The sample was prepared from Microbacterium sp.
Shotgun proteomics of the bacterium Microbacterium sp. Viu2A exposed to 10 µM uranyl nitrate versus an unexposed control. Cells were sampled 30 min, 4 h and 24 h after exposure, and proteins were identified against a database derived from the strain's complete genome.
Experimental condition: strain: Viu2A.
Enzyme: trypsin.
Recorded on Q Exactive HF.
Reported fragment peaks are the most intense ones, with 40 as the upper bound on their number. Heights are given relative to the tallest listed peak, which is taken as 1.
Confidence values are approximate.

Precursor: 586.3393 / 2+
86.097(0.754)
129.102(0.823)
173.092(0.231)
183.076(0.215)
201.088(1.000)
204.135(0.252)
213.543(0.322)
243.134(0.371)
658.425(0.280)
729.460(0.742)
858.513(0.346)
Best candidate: EALEAAGVKVGK
Certainty: good
Other candidates: none in contention
Modifications: none
Error: +2.7 ppm
Intensity explained: 94%
Backbone bonds with an ion: 5 of 11
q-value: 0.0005
Precursor neutral mass: 1170.664 Da
Stretches of unproven order: E1-A2, A6-V10, G11-K12
Matched peaks:
b2+	201.088
y1-H2O+	129.102
Imm-L/I	86.097
y8+	729.460
internal LE	243.134
y9+	858.513
y7+	658.425
y2+	204.135
a2+	173.092
b2-H2O+	183.076